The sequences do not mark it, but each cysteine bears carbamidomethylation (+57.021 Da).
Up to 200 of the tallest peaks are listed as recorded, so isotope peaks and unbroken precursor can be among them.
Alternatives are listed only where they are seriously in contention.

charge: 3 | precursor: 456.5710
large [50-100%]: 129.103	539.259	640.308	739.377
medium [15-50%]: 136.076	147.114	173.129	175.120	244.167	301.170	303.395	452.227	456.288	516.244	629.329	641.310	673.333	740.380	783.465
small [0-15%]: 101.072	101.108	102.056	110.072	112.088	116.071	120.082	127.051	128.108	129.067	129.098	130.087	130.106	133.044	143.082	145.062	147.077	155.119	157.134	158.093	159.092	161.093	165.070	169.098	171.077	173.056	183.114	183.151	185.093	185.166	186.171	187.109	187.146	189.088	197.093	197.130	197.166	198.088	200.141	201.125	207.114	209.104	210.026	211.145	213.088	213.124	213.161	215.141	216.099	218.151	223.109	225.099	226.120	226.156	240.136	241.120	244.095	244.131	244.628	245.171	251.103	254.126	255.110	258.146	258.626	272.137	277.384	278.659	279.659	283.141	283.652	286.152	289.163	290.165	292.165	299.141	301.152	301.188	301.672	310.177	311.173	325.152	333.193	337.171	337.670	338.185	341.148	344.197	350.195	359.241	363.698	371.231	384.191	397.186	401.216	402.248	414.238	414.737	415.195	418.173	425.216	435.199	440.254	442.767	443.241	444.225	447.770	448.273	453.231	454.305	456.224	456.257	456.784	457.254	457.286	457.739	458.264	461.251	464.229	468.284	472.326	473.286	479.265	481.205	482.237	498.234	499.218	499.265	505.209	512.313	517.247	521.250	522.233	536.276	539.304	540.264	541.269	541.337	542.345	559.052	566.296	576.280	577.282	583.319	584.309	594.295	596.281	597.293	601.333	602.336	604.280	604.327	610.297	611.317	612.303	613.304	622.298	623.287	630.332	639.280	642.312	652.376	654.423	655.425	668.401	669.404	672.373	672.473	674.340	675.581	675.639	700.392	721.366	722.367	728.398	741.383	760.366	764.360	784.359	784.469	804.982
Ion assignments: [(101.11, "imm K"), (112.09, "imm R-NH3"), (136.08, "imm Y"), (145.06, "a2"), (158.09, "y1-NH3"), (161.09, "int(TS-CO)"), (171.08, "int(TS-H2O)"), (173.06, "b2"), (173.13, "int(VT-CO)"), (175.12, "y1"), (183.11, "int(VT-H2O)"), (185.17, "int(IV-CO)"), (187.15, "int(TI-CO)"), (189.09, "int(TS)"), (197.13, "int(TI-H2O)"), (198.09, "int(NT-H2O)"), (201.13, "int(VT)"), (213.16, "int(IV)"), (215.14, "int(TI)"), (216.10, "int(NT)"), (223.11, "int(SY-CO)"), (244.13, "int(DK)"), (251.10, "int(SY)"), (258.63, "b5^2"), (272.14, "y2-NH3"), (283.14, "b3-H2O"), (289.16, "y2"), (290.17, "y2+i"), (301.15, "b3"), (344.20, "int(KNT)"), (397.19, "b4-H2O"), (415.20, "b4"), (435.20, "y3-NH3"), (452.23, "y3"), (453.23, "y3+i"), (498.23, "b5-H2O"), (499.22, "b5-NH3"), (516.24, "b5"), (517.25, "b5+i"), (521.25, "y4-H2O"), (522.23, "y4-NH3"), (539.26, "y4"), (540.26, "y4+i"), (541.27, "y4+2i"), (597.29, "b11^2"), (601.33, "a6"), (602.34, "a6+i"), (611.32, "b6-H2O"), (612.30, "b6-NH3"), (613.30, "b6-NH3+i"), (622.30, "y5-H2O"), (623.29, "y5-NH3"), (629.33, "b6"), (630.33, "b6+i"), (640.31, "y5"), (641.31, "y5+i"), (642.31, "y5+2i"), (721.37, "y6-H2O"), (722.37, "y6-H2O+i"), (728.40, "b7"), (739.38, "y6"), (740.38, "y6+i"), (741.38, "y6+2i")]
Peptide matches:
1. GDKNTIVTSYNR (99%)
Modifications: none; Elemental formula: C57H94N18O21; Calculated mass: 1366.6841 Da; Explained intensity: 46%; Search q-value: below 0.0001; Species: Drosophila melanogaster

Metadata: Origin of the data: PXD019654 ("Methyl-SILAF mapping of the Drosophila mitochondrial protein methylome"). The sample was taken from Drosophila melanogaster. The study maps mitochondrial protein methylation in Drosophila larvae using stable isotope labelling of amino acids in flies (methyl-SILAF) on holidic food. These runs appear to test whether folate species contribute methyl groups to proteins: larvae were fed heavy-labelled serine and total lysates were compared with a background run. Cleaved with trypsin. Peptides were fragmented with HCD.